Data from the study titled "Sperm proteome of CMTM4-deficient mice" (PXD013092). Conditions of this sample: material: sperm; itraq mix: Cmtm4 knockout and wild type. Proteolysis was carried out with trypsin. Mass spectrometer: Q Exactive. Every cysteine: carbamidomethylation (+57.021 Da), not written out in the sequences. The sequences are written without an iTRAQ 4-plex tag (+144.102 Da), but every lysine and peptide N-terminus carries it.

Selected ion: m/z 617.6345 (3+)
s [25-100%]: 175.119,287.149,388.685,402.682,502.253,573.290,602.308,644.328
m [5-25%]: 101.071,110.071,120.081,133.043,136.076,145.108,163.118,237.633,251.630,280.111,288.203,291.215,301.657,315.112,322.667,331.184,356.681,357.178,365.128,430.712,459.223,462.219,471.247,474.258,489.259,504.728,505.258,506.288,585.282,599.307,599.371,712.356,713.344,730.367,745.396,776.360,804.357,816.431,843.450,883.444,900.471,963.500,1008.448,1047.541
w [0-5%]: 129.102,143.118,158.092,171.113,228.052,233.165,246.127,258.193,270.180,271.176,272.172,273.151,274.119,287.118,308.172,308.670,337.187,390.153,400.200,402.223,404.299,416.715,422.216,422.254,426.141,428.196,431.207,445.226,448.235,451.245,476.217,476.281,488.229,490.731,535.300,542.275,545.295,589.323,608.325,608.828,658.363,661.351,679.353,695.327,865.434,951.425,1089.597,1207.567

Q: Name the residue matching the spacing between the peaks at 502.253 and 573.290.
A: Here the gap is 71.037, a match for alanine (A) with its residue mass of 71.037.

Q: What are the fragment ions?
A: imm Q = 101.071, imm H = 110.071, imm F = 120.081, imm C(cam) = 133.043, imm Y = 136.076, internal GL-CO = 143.118, whole tag = 145.108, y1-NH3 = 158.092, internal GL = 171.113, y1 = 175.119, b3²⁺ = 251.630, y2-NH3 = 271.176, b4²⁺ = 287.149, y2 = 288.203, y5²⁺ = 301.657, b1 = 308.172, internal PGC = 315.112, b5²⁺ = 322.667, internal CFG = 365.128, b6²⁺ = 402.682, internal PGCL = 428.196, y3-NH3 = 431.207, y3 = 448.235, a3 = 474.258, b7²⁺ = 476.217, y4-NH3 = 488.229, b3 = 502.253, b8²⁺ = 504.728, y4 = 505.258, a4 = 545.295, b4 = 573.290, y5-NH3 = 585.282, y5 = 602.308, b5 = 644.328, y6-NH3 = 713.344, y6 = 730.367, a6 = 776.360, b6 = 804.357, y7 = 843.450, y8-NH3 = 883.444, y8 = 900.471, b7 = 951.425, b8 = 1008.448, y9 = 1047.541, y10 = 1207.567

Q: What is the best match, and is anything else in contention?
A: YGHAACFGLQPGCLR (99%)

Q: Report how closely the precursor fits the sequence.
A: The calculated m/z comes out at 617.6352, for an error of -1.1 ppm.

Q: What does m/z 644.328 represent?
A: The m/z 644.328 peak is b5, meaning the first 5 residues (YGHAA), charge 1+.

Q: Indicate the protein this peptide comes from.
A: Thimet oligopeptidase (Thop1, Q8C1A5), residues 422 to 436.